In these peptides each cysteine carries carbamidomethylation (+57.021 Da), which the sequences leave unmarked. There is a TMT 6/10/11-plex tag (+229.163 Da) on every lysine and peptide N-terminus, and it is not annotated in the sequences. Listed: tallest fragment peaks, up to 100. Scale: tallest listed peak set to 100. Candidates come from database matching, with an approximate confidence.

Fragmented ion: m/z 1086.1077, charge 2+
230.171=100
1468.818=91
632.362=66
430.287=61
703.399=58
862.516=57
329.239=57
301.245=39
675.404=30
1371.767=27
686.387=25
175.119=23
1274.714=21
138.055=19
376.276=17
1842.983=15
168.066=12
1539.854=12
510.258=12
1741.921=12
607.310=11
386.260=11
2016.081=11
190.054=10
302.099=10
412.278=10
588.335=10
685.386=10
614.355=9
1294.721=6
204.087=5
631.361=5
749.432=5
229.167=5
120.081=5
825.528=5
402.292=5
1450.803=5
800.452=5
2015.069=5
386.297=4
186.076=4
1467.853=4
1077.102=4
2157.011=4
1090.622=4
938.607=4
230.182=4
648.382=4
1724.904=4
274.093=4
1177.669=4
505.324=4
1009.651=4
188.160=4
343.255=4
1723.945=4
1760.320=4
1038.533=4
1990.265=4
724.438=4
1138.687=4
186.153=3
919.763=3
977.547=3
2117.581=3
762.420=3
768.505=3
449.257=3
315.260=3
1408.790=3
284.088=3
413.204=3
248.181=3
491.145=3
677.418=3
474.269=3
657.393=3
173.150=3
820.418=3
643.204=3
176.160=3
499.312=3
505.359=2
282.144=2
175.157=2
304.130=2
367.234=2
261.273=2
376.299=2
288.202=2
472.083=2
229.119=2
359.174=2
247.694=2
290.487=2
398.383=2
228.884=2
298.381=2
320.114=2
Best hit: VTW(ox)APPPSIDLTNFLVR
Est. probability: 90%
Mods: oxidation on W3; Formula: C99[13C]4H160N23[15N]O27; Matched intensity: 75%; Bonds covered: 13 of 16; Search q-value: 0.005; Protein match: Fibronectin (FN1, P02751); Residues: 1376-1392; Species: Homo sapiens; Observed mass: 2170.201 Da
Interpreted peaks: 120.081 (immonium F), 175.119 (y1), 229.119 (ID internal), 230.171 (cleaved tag), 282.144 (PPS internal), 301.245 (a1), 304.130 (TW(ox) internal), 329.239 (b1), 402.292 (a2), 412.278 (b2-H2O), 413.204 (PSID internal), 430.287 (b2), 474.269 (NFLV internal), 510.258 (PPSID internal), 607.310 (PPPSID internal), 614.355 (b3-H2O), 631.361 (y5-NH3), 632.362 (b3), 648.382 (y5), 675.404 (a4), 685.386 (b4-H2O), 686.387 (y12++), 703.399 (b4), 749.432 (y6), 800.452 (b5), 862.516 (y7), 977.547 (y8), 1077.102 (precursor-H2O++), 1090.622 (y9), 1177.669 (y10), 1274.714 (y11), 1371.767 (y12), 1450.803 (y13-H2O), 1468.818 (y13), 1539.854 (y14), 1724.904 (y15-NH3), 1741.921 (y15), 1842.983 (y16)

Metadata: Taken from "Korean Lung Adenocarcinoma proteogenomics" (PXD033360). Taxon: Homo sapiens. Experimental condition: material: lung tissue; clinical group: never-smoker lung adenocarcinoma without EGFR or ALK alteration; extract: tryptic peptides, high-pH reversed-phase fraction, global proteome; fraction: 21. Cleaved with trypsin. The spectra come from Q Exactive, and fragmentation was by HCD.